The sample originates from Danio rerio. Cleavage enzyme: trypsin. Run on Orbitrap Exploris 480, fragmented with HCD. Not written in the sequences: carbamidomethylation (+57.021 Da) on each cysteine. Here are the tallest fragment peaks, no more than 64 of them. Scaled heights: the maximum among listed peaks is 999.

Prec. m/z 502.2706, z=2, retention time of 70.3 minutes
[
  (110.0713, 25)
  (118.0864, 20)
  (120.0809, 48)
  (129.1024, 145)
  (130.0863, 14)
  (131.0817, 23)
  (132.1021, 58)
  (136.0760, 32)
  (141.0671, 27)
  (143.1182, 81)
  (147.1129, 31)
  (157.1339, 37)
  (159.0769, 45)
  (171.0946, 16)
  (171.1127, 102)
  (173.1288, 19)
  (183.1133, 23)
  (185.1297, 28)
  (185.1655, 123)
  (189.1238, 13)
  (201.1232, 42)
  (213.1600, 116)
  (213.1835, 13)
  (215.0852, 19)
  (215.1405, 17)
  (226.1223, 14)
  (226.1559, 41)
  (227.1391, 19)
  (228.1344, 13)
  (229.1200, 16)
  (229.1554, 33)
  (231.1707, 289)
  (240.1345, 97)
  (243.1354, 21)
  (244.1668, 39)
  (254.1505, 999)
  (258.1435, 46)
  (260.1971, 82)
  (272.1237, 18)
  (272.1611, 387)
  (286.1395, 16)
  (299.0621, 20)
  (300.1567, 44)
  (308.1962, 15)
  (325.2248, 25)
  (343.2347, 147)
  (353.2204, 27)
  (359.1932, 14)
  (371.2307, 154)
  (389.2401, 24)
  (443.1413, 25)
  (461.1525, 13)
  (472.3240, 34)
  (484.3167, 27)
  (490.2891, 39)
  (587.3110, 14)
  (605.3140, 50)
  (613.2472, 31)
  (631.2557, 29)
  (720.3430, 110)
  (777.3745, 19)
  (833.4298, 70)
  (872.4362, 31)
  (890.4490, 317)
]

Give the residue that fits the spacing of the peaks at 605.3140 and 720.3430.
Taking the difference yields 115.0290, in agreement with aspartate (D), residue mass 115.0269.

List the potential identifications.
{"IGLDDTEKL": "99%"}

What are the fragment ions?
y8 = 890.4490; y3-H2O = 371.2307; y6 = 720.3430; b2 = 171.1127; y2 = 260.1971; a2 = 143.1182; y7 = 833.4298; y1 = 132.1021; y5 = 605.3140; y4 = 490.2891; b8 = 872.4362; y3 = 389.2401; int GLD = 286.1395; int TEK = 359.1932; int DDTE = 461.1525

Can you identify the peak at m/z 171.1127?
The peak at m/z 171.1127 is assigned to b2, which represents the first 2 residues (IG), charge 1+.

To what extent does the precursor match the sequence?
+3.3 ppm, based on a calculated m/z of 502.2689.

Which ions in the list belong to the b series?
b2 and b8.